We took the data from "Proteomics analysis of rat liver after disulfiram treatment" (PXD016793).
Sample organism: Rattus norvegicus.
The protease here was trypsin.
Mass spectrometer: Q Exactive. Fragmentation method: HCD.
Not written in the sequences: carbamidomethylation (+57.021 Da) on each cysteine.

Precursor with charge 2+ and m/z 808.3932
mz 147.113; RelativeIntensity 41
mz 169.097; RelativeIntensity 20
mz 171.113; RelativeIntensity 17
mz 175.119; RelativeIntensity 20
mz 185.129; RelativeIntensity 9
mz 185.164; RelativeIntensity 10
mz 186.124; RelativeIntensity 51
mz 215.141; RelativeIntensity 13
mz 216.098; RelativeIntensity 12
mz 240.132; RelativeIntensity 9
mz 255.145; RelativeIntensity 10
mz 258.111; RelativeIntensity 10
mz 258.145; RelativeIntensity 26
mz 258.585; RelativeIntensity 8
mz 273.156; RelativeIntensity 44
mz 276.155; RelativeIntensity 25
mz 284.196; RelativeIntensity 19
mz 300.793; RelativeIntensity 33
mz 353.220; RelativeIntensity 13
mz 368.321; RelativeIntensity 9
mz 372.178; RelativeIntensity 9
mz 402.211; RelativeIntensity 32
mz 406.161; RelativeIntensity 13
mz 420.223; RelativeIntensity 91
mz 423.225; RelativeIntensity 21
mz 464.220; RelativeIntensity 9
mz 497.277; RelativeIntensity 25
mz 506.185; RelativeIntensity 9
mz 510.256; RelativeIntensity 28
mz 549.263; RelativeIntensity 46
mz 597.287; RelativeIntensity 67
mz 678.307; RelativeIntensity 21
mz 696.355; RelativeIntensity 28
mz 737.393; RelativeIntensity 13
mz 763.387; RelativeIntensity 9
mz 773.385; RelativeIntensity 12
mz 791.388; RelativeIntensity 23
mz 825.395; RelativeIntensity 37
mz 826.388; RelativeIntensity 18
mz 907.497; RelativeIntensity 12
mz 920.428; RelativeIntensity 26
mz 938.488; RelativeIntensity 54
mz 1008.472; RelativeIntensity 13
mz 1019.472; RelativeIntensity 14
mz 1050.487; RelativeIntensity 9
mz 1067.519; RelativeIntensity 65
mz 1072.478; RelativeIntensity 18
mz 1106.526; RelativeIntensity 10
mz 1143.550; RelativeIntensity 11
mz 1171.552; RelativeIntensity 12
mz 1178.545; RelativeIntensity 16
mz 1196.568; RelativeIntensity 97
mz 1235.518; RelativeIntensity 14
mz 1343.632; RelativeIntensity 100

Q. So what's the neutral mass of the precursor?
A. The neutral mass is 1614.772 Da, from (m/z − 1.00728) × 2.

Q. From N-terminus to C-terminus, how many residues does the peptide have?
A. Peptide length = 14 residues.

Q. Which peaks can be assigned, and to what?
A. 147.113 y1 | 276.155 y2 | 423.225 y3 | 510.256 y4 | 597.287 y5 | 696.355 y6 | 825.395 y7 | 938.488 y8 | 1067.519 y9 | 1196.568 y10 | 1343.632 y11 | 273.156 b3 | 420.223 b4 | 549.263 b5 | 678.307 b6 | 791.388 b7 | 920.428 b8 | 1106.526 b10 | 258.145 y2-18 | 1050.487 y9-17 | 1178.545 y10-18 | 255.145 b3-18 | 402.211 b4-18 | 773.385 b7-18 | 186.124 GK internal | 372.178 EEL internal | 406.161 FEE internal

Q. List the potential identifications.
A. SGKFEELEVSSFEK (confident)

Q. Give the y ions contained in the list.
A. y1, y2, y3, y4, y5, y6, y7, y8, y9, y10 and y11.

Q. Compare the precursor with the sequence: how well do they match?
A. Theoretical m/z 808.3961; mass error -3.6 ppm.

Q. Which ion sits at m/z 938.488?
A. That peak, m/z 938.488, is y8: the last 8 residues (LEVSSFEK), charge 1+.

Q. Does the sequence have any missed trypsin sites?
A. Missed cleavages: 1; C-terminal to K3.